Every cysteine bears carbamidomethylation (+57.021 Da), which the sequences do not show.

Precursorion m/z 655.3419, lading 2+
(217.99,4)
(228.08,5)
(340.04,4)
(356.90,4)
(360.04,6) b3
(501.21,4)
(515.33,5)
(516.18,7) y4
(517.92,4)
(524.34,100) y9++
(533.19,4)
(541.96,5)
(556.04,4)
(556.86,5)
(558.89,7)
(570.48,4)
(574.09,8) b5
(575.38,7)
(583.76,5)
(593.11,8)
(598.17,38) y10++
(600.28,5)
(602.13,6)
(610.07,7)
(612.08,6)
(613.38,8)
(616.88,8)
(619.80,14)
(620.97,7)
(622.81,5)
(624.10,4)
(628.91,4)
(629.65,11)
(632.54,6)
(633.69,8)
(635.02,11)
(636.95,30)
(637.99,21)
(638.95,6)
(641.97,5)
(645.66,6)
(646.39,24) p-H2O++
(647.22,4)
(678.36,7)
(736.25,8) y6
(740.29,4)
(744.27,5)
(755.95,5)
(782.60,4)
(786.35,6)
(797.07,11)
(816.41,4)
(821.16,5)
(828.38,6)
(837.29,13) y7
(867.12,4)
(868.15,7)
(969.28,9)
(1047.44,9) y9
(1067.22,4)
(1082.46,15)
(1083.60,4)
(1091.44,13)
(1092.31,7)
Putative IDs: {"DFPLTGYIEVR": "very strong, 99%"}
Modifications: none | Formula: C61H92N14O18 | Precursor error: -1.6 ppm | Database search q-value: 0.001 | Protein: NADH dehydrogenase [ubiquinone] iron-sulfur protein 3, mitochondrial (PIBRA_LOCUS7624, A0A9P0TGG7) | Location: 208-218 | Neutral mass: 1308.669 Da

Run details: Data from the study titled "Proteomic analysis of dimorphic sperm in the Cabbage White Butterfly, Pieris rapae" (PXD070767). Sample source (organism): Pieris rapae rapae. The sample was digested using trypsin. Fragmentation was carried out by CID, with Orbitrap Fusion Lumos as the instrument. MS2 resolution: low (0.5 m/z tolerance).